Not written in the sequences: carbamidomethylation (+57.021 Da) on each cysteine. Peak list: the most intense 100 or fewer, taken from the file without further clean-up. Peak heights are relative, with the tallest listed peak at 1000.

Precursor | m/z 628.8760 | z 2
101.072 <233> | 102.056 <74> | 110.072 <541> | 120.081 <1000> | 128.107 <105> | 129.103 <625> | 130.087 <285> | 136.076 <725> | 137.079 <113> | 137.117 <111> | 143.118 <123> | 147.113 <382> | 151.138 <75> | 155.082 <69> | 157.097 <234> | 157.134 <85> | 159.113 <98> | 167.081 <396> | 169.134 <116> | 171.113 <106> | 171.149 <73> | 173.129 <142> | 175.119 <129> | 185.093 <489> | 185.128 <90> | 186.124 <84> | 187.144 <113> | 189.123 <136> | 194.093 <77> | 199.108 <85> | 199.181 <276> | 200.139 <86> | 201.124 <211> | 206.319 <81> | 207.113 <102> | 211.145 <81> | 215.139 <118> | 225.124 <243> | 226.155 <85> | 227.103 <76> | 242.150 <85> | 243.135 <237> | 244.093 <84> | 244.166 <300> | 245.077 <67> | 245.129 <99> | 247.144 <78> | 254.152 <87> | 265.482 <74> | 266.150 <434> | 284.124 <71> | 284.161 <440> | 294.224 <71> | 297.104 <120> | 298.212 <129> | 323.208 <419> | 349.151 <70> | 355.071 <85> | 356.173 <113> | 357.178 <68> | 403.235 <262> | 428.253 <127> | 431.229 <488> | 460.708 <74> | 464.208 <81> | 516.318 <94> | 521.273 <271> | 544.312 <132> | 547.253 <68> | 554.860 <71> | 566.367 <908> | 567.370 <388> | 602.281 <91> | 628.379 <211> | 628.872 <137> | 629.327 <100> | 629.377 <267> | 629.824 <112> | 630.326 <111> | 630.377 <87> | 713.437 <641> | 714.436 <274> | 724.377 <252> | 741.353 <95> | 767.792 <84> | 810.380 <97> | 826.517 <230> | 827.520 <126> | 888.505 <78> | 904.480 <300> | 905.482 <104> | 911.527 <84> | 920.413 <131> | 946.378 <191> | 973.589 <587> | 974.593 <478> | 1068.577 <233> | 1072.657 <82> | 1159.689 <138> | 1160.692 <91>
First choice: PSVFLFPPKPK - 0.99
Error: +3.6 ppm
Explained intensity: 51%
Cleavages seen: 8 of 10
Matched peaks: 147.113 y1; 244.166 y2; 566.367 y5; 713.437 y6; 826.517 y7; 973.589 y8; 1072.657 y9; 1159.689 y10; 185.093 b2; 284.161 b3; 431.229 b4; 544.312 b5; 129.103 y1-H2O; 130.087 y1-NH3; 226.155 y2-H2O; 167.081 b2-H2O; 266.150 b3-H2O; 157.097 a2; 403.235 a4; 516.318 a5; 628.872 prec(2+); 323.208 internal-PPK; 120.081 imm(F); 567.370 y5 13C; 714.436 y6 13C; 827.520 y7 13C; 974.593 y8 13C; 1160.692 y10 13C

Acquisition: The sample originates from Homo sapiens. Experimental condition: strain: SH-SY5Y; material: cells; genotype: tetracycline-inducible TrkA expression, induced; treatment: NGF, unstimulated control (SILAC mix); method: Q Exactive, triple SILAC labelling; extract: TrkA interactome pull-down; silac time points: 0, 5, 10 min. Ions fragmented via HCD.